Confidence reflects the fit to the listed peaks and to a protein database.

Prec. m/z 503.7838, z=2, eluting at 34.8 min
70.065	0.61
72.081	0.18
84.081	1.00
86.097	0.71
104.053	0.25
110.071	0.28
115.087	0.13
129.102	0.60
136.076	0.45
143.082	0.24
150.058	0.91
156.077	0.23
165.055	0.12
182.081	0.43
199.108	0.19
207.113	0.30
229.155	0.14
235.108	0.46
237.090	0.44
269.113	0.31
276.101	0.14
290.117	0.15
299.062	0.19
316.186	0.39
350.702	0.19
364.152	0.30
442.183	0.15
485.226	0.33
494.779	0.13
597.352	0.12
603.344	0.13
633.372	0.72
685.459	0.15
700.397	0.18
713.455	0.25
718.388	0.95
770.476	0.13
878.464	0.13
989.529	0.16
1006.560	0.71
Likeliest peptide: KTKELIGSM [0.99]
PTMs: none | Chemical formula: C43H79N11O14S | Monoisotopic mass: 1005.5529 Da | Precursor error: +0.2 ppm | Bonds covered: 4 of 8 | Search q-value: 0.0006 | Source protein: U3 small nucleolar RNA-associated protein 18 homolog (UTP18, Q9Y5J1) | Taxon: Homo sapiens | Neutral mass: 1005.553 Da | Stretches of unproven order: T2-I6
Identified fragments: Imm-K-NH3 = 84.081; Imm-L/I = 86.097; Imm-M = 104.053; y1 = 150.058; y2 = 237.090; y3-H2O = 276.101; parent-H2O++ = 494.779; a6 = 685.459; b6 = 713.455; b7 = 770.476; y8 = 878.464; parent = 1006.560

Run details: The study covers Homo sapiens and Human immunodeficiency virus 1. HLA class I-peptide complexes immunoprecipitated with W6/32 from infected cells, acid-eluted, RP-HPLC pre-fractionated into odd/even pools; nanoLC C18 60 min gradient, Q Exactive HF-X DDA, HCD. Sample conditions: strain: CD4.221-C*12:02; material: B lymphoblastoid cells; treatment: HIV-1 NL4-3 PolV472A infection; genotype: virus Pol V472A mutant; time: 3 days post infection; extract: HLA class I peptides (W6/32 immunoprecipitation); fraction: odd fraction pool. Digestion: none; peptides measured without protease treatment.